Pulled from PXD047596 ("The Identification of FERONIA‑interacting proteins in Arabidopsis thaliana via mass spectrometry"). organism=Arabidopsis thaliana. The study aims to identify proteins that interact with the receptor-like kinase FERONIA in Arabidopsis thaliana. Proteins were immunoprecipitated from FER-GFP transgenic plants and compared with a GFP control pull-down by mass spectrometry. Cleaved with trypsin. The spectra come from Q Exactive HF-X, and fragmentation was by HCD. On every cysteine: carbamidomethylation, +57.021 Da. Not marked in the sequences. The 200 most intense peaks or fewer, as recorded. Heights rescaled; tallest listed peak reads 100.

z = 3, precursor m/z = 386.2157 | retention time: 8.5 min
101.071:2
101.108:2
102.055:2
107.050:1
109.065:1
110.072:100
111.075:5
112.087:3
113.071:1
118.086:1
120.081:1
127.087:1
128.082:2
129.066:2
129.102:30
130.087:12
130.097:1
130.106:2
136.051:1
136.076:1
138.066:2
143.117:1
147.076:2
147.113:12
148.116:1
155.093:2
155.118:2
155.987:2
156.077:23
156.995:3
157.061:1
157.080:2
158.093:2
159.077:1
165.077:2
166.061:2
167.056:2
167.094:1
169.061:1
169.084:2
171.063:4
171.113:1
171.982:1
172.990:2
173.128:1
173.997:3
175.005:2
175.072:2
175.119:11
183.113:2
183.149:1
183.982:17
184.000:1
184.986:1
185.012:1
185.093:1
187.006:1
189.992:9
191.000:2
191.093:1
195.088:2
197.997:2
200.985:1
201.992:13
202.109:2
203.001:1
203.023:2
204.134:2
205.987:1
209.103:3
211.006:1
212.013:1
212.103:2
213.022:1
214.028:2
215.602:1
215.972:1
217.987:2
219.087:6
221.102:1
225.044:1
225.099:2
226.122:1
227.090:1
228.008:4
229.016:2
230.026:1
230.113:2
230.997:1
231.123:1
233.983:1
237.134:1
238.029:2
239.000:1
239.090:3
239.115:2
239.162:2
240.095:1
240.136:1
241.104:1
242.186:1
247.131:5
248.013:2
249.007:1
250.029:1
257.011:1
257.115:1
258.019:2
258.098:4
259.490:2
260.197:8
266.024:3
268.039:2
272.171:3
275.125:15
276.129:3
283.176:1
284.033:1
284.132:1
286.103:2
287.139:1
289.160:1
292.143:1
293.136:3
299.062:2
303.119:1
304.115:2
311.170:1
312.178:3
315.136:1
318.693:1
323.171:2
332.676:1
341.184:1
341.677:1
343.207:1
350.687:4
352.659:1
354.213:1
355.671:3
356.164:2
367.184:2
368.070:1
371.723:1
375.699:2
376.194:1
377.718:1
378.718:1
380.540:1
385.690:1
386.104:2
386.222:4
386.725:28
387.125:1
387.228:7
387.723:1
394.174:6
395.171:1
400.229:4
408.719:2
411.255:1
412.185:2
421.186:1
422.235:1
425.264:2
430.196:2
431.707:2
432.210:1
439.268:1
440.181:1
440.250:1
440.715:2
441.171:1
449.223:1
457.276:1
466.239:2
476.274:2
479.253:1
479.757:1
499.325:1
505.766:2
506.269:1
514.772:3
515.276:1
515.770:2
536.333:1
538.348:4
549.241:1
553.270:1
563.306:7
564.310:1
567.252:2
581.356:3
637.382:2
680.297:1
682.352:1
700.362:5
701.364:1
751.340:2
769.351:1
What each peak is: 147.113: y1, 260.197: y2, 476.274: y4, 563.306: y5, 700.362: y6, 350.687: y6^2, 479.253: y9^2, 514.772: y10^2, 457.276: b5, 341.184: b7^2, 449.223: b9^2, 505.766: b10^2, 129.102: y1-18, 130.087: y1-17, 242.186: y2-18, 682.352: y6-18, 341.677: y6-18^2, 183.113: b2-17, 240.136: b3-17, 120.081: b3-18^2, 439.268: b5-18, 440.250: b5-17, 289.160: b6-17^2, 332.676: b7-17^2, 375.699: b8-18^2, 376.194: b8-17^2, 440.715: b9-17^2, 101.108: a1, 380.540: precursor-17^3, 212.103: internal AGT-18, 230.113: internal AGT, 286.103: internal SSE-18, 304.115: internal SSE, 441.171: internal HSSE, 102.055: imm E, 110.072: imm H, 111.075: imm H+i, 130.106: y1-18+i, 148.116: y1+i, 479.757: y9^2+i, 506.269: b10^2+i, 515.276: y10^2+i, 564.310: y5+i, 701.364: y6+i
Best match: KAGTVHSSELK
Posterior probability: 0.99
Could also be: n/a
PTMs: none
Elemental formula: C49H85N15O17
Monoisotopic mass: 1155.6248 Da
Matched intensity: 38%
Stretches of unproven order: G3-V5, S8-E9